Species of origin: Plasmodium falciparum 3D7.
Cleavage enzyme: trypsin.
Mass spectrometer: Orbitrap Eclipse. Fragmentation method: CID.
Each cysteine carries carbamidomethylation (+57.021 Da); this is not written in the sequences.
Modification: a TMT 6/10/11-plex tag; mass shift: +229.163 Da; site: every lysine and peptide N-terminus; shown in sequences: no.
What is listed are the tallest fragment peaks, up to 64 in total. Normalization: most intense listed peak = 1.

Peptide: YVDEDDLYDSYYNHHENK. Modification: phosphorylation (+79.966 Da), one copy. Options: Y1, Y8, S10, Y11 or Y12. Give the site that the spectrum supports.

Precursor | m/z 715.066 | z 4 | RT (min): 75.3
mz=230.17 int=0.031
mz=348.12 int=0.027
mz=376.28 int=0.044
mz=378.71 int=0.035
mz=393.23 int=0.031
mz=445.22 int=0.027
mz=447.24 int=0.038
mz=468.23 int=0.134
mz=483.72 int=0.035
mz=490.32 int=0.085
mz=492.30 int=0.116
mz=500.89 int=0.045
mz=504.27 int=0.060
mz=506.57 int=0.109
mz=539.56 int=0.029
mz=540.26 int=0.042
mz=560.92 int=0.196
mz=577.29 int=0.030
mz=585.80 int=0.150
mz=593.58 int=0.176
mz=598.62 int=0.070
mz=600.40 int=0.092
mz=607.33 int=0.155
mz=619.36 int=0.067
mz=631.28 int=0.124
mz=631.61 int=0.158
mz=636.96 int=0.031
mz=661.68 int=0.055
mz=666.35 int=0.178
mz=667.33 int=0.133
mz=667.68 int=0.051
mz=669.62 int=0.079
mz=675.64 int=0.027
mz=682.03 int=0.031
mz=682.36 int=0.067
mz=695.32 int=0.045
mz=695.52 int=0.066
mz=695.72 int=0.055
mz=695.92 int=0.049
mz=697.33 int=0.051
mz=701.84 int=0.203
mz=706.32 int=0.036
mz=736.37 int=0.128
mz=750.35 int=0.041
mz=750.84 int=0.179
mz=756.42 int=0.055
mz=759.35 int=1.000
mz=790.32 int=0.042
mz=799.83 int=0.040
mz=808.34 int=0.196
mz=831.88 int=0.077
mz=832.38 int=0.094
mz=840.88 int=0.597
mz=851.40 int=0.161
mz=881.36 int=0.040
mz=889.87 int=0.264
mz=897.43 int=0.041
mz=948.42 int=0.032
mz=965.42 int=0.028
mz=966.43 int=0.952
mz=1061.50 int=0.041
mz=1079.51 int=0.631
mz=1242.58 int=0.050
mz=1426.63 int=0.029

There is a fit between y8+++ at 445.22 and y8++ at 667.33 and S10, and none between y8+++ at 445.22 and y8++ at 667.33 and Y11. S10 accounts for y9+++ at 500.89, y10++ at 808.34 and b8 at 1242.58, which Y8 cannot do. S10, not Y12, is consistent with y8+++ at 445.22, y7++ at 585.80 and y8++ at 667.33. The site is S10, that is, YVDEDDLYDS[+79.9663]YYNHHENK.

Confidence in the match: confident
Fragment annotation:
- 230.17: whole tag
- 376.28: y1
- 378.71: y4++
- 393.23: b1
- 445.22: y8+++
- 447.24: y5++
- 490.32: y2
- 492.30: b2
- 500.89: y9+++
- 504.27: y6++
- 577.29: y7-NH3++
- 585.80: y7++
- 593.58: y11+++
- 607.33: b3
- 619.36: y3
- 631.28: y12+++
- 631.61: y12+++ isotope
- 667.33: y8++
- 669.62: y13+++
- 701.84: y9-H3PO4++
- 736.37: b4
- 756.42: y4
- 759.35: y10-H3PO4++
- 799.83: y10-NH3++
- 808.34: y10++
- 840.88: y11-H3PO4++
- 851.40: b5
- 881.36: y11-NH3++
- 889.87: y11++
- 897.43: y12-H3PO4++
- 948.42: b6-H2O
- 966.43: b6
- 1061.50: b7-H2O
- 1079.51: b7
- 1242.58: b8
- 1426.63: b10-H3PO4